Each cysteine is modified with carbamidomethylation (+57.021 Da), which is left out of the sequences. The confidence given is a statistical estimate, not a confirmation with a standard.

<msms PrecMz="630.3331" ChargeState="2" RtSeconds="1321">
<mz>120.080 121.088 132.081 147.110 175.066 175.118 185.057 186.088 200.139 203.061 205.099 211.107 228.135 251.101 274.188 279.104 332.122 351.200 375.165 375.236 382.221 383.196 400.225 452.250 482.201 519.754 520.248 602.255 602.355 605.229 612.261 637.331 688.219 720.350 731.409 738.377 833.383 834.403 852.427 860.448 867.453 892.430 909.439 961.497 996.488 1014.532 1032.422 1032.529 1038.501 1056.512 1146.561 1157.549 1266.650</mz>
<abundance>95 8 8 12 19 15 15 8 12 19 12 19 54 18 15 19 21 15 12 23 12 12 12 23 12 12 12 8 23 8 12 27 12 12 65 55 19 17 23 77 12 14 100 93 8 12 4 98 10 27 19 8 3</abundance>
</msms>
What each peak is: 175.12 = y1+ +R; 274.19 = y2+ +V; 375.24 = y3+ +T; 602.36 = y5+ +NL; 731.41 = y6+ +E; 860.45 = y7+ +E; 961.50 = y8+ +T; 1032.53 = y9+ +A; 1146.56 = y10+ +N; 228.14 = b2+ +LN; 400.23 = b4+ +AT; 1014.53 = y9-H2O+; 211.11 = b2-NH3+; 383.20 = b4-NH3+; 200.14 = a2+; 186.09 = int(NA)
Top candidate: LNATEENLTVR - almost certain
Elemental formula: C52H90N16O20
Explained intensity: 44%
Bonds covered: 9 of 10
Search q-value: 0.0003
Protein's organism: Cicer arietinum
Observed mass: 1258.652 Da
Residues the ladder does not order: N7-L8

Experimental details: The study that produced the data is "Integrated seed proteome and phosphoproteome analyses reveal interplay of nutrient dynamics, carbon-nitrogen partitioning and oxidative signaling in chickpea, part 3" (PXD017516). The sample originates from Cicer arietinum. Cleaved with trypsin. The mass spectrometer was TripleTOF 6600.